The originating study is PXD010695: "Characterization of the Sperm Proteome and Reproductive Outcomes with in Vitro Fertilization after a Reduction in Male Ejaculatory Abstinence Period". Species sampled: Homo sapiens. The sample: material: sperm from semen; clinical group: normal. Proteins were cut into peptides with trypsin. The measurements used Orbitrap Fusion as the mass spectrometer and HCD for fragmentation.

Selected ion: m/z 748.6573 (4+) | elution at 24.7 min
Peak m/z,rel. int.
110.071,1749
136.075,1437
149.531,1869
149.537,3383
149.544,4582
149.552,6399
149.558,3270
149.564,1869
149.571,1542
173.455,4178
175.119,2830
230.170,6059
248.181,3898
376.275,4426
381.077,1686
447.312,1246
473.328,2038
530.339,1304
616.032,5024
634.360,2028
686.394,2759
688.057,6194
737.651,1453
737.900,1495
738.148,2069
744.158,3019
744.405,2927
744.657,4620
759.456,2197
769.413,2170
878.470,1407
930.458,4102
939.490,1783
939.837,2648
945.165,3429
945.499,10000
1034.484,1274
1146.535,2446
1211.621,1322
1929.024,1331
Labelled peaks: {"688.06": "y13 3+", "230.17": "tag ion", "616.03": "y11 3+", "744.66": "parent-NH3 4+ iso1", "930.46": "b6", "744.16": "parent-H2O 4+", "744.41": "parent-NH3 4+", "175.12": "y1", "686.39": "b4", "939.84": "b18 3+", "1146.54": "b8", "769.41": "y15 3+", "878.47": "y18 3+"}
Putative IDs:
  (tmt)-EVLDEDTDEEK(tmt)ETLK(tmt)NQLR (prob. 90%)
Modified residues: a TMT 6/10/11-plex tag on the N-terminus, a TMT 6/10/11-plex tag on K11 and a TMT 6/10/11-plex tag on K15; Chemical formula: C119[13C]12H218N29[15N]3O46; Precursor error: -0.5 ppm; Share of listed intensity explained: 39%; Protein: Rab GTPase-activating protein 1 (RABGAP1, Q9Y3P9); Residues: 990-1008; Species: Homo sapiens; Neutral mass: 2990.600 Da